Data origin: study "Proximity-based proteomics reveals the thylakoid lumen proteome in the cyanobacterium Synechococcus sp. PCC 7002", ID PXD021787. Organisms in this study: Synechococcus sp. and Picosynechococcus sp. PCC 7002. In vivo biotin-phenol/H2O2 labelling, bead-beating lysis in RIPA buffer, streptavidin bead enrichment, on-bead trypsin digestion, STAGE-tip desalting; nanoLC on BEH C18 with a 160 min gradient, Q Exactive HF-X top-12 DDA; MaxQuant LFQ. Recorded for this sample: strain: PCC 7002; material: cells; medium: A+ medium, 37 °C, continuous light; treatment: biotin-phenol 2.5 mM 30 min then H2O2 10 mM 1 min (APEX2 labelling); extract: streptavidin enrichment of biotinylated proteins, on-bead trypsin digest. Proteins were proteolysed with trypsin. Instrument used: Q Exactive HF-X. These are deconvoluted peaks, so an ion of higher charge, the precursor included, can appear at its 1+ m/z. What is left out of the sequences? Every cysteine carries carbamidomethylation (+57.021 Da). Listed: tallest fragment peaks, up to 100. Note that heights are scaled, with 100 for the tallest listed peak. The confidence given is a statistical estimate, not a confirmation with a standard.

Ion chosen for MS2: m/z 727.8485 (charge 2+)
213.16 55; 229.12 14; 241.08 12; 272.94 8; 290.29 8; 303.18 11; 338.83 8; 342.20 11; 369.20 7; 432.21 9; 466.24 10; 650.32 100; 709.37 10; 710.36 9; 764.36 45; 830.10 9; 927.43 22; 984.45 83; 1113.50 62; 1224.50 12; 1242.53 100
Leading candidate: LVEEGYNPSYGAR
How sure: high, 90%
Mods: none | Precursor mass error: -0.9 ppm | Explained intensity: 85% | Bond coverage: 8 of 12
Fragment ions: 303.18 = y(3), 466.24 = y(4), 650.32 = y(6), 764.36 = y(7), 927.43 = y(8), 984.45 = y(9), 1113.50 = y(10), 1242.53 = y(11), 213.16 = b(2), 342.20 = b(3), 229.12 = internal VE